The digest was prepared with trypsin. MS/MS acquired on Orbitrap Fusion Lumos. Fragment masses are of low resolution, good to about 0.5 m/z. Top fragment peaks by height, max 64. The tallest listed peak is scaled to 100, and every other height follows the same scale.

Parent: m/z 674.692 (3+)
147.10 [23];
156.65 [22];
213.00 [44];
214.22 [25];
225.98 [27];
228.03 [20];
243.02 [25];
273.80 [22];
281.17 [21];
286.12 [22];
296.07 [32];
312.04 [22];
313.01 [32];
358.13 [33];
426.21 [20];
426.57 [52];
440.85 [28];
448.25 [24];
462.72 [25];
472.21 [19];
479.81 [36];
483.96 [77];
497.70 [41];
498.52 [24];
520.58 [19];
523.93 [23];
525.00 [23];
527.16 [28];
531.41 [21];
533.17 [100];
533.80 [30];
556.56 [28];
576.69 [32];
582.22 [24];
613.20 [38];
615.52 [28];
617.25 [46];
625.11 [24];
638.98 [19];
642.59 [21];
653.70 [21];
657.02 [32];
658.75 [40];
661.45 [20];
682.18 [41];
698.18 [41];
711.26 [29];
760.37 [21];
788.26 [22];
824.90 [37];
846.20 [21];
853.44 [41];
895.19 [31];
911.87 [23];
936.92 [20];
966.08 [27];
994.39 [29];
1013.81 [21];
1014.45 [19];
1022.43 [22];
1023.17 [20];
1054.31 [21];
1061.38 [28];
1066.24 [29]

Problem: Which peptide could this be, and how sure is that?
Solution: KAGKEPAAVAAAPATANENIAG
Estimated confidence: 99%

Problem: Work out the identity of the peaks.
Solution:
533.17 b12^2
426.57 b9^2
617.25 y6 or b14^2
682.18 b7
497.70 b11^2
658.75 b15-H2O^2
824.90 b18^2
994.39 b11
147.10 y2
911.87 y20^2
760.37 b17^2

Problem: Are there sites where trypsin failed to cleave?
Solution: 2 missed, following K1 and K4.

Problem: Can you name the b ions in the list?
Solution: b7, b9, b11, b12, b17 and b18.